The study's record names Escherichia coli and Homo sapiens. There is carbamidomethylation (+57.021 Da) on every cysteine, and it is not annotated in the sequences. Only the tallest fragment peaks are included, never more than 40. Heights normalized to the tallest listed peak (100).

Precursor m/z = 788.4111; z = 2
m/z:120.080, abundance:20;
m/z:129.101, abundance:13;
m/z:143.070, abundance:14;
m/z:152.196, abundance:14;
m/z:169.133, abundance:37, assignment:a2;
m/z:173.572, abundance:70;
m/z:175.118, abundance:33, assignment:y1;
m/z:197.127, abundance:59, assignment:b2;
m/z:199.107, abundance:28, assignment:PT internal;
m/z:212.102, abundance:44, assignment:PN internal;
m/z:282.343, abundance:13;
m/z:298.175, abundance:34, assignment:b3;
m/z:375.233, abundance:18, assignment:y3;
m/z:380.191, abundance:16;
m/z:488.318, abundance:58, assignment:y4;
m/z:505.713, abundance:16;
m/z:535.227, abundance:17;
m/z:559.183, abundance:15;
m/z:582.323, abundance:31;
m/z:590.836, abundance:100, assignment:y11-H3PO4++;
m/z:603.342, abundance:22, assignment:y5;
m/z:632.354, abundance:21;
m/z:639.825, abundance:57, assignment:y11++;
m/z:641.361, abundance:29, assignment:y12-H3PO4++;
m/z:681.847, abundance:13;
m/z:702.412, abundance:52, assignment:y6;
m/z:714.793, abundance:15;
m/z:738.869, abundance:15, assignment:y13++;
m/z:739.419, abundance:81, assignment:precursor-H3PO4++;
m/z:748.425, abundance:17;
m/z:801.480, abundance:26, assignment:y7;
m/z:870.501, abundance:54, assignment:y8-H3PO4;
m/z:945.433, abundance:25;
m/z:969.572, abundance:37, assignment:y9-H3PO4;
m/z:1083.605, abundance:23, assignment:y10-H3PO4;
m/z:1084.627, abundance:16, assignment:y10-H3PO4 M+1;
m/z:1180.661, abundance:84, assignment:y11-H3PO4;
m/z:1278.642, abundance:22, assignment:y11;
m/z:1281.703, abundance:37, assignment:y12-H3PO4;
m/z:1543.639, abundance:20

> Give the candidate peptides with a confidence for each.
VPTPNVS[+79.9663]VVDLTVR
How sure: 99%
Other possibilities: none

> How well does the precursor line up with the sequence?
m/z calculated: 788.4107. Resulting error: +0.5 ppm.

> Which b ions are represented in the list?
b2 and b3.